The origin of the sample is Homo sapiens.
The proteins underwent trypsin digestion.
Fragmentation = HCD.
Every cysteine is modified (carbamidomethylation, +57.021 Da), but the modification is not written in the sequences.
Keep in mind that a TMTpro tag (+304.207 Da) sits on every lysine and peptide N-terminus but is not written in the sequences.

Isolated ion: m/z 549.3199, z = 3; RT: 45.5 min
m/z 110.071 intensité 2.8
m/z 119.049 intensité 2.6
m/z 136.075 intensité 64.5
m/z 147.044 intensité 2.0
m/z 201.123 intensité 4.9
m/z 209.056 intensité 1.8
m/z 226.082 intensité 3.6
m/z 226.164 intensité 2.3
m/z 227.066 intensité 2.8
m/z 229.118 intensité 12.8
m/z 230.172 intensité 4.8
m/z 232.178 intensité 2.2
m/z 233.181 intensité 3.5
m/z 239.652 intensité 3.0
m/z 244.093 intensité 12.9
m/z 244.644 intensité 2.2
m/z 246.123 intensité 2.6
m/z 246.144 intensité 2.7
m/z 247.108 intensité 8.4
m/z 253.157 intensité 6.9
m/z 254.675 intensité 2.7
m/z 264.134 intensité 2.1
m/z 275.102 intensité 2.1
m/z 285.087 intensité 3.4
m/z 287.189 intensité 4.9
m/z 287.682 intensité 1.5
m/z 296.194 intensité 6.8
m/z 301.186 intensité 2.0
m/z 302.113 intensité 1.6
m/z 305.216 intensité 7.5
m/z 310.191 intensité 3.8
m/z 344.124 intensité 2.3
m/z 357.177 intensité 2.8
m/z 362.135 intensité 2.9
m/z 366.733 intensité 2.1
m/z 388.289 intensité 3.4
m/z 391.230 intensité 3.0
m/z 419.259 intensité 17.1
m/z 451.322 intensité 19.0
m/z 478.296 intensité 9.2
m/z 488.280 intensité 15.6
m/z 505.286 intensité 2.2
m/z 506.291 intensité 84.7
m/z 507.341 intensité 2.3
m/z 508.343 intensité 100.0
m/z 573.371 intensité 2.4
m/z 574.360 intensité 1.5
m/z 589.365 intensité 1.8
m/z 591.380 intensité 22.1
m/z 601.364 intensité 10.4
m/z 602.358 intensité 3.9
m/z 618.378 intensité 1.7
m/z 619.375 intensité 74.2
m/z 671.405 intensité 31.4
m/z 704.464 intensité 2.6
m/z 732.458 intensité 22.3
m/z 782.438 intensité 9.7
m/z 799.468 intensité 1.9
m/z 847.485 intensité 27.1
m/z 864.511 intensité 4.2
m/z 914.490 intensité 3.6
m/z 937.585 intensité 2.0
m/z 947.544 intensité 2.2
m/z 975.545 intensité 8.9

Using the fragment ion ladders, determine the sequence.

From precursor m/z 549.3199 and charge 3+, the neutral mass comes to 1644.938 Da.

From the C-terminus, the y series, with water plus one proton (19.018) as its origin:
y1 451.322: +432.304 = K(+304.21)
y2 508.343: +57.021 = G
y3 671.405: +163.062 = Y
y4 799.468: +128.063 = Q
y5 914.490: +115.022 = D
Intact peptide (MH+) less the final y ion: 731.46 = a gap, left open

b series (read from the N-terminus; start 1.007, a proton):
b1 419.259: +418.252 = N with the terminal +304.21
b2 506.291: +87.032 = S
b3 619.375: +113.084 = L/I
b4 732.458: +113.083 = L/I
b5 847.485: +115.027 = D
b6 975.545: +128.060 = Q
Interval from the last b ion to the full peptide (MH+ less H2O): 652.39 = a gap, left open

With a calculated mass of 1644.933 Da, NSILDQYGK is the matched peptide. The mass differences alone cannot distinguish L from I.

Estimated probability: 99%
Assigned peaks: Y immonium (136.08), int. SI (201.12), y1^2 (226.16), int. LD (229.12), int. DQ (244.09), y2^2 (254.68), tag ion (305.22), int. LDQ (357.18), b1 (419.26), y1 (451.32), a2 (478.30), b2-18 (488.28), y6-18^2 (505.29), b2 (506.29), y2 (508.34), a3 (591.38), b3-18 (601.36), b3 (619.38), y3 (671.41), a4 (704.46), b4 (732.46), y4-17 (782.44), y4 (799.47), b5 (847.49), y5 (914.49), a6 (947.54), b6 (975.55)